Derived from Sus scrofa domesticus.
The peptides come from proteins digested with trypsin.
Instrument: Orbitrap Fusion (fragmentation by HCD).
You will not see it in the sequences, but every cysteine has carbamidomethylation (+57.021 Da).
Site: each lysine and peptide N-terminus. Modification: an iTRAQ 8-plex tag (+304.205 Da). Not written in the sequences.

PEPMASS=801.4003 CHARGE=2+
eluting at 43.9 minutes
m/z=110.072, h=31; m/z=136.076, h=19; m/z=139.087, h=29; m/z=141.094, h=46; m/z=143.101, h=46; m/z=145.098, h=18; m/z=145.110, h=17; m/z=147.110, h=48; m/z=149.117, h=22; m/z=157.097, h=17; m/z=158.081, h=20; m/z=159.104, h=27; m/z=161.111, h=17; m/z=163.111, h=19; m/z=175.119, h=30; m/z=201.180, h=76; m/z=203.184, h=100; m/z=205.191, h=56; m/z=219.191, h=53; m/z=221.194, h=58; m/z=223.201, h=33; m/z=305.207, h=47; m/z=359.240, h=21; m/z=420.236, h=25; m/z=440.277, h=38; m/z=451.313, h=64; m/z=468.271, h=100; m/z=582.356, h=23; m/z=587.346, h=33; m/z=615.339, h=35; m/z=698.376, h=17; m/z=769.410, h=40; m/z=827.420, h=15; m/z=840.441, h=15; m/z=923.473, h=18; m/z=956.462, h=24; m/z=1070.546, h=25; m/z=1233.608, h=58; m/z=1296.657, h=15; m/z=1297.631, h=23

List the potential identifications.
YFM(ox)EEMK
Estimated probability: 90%
Competing matches: -

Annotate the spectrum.
468.271: b1; 451.313: y1; 769.410: precursor-CH4SO++; 440.277: a1; 615.339: b2; 587.346: a2; 1070.546: y6-CH4SO; 956.462: b5-CH4SO; 582.356: y2; 136.076: immonium Y; 923.473: y5-CH4SO; 698.376: b3-CH4SO; 827.420: b4-CH4SO; 840.441: y4

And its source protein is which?
Myomesin 2 (MYOM2, A0A8D1E6J6), residues 1277 to 1283; number of other genes with the same peptide: 1.

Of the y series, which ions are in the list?
y1, y2 and y4.